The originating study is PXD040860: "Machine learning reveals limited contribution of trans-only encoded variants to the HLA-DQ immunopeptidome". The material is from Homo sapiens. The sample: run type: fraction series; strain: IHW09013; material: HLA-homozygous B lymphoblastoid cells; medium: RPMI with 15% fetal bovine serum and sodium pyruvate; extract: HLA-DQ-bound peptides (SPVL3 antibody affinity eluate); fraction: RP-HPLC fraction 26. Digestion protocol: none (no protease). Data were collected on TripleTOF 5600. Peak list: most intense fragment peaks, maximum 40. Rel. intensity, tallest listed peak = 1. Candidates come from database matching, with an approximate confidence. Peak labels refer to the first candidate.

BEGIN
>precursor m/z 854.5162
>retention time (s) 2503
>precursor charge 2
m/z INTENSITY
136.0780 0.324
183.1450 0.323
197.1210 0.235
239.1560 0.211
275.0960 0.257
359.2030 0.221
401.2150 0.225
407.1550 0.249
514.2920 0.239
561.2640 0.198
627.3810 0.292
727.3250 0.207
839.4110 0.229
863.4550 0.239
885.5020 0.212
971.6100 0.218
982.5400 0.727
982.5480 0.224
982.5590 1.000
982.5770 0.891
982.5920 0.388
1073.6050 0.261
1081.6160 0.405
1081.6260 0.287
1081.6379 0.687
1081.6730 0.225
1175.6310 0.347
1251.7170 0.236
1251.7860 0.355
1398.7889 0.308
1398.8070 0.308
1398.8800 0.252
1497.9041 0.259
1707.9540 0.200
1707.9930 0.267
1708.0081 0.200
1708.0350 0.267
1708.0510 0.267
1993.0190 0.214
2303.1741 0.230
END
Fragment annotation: 359.20 -> y3 +PSR, 885.50 -> y8, 982.56 -> y9 +P, 1081.64 -> y10 +V, 1251.72 -> y12 +GI, 1398.81 -> y13 +F, 1497.90 -> y14 +V, 514.29 -> b5, 627.38 -> b6 +I, 183.15 -> a2, 1708.01 -> p, 401.22 -> PVFG internal
Top hit: IPVFGIVPAIIQTPSR
ID confidence: firm, 99%
Modifications: none
Molecular formula: C81H134N20O20
Backbone bonds with an ion: 8 of 15
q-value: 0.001
From protein: Disintegrin and metalloproteinase domain-containing protein 9 (ADAM9, Q13443)
Taxon: Homo sapiens
Measured neutral mass: 1707.018 Da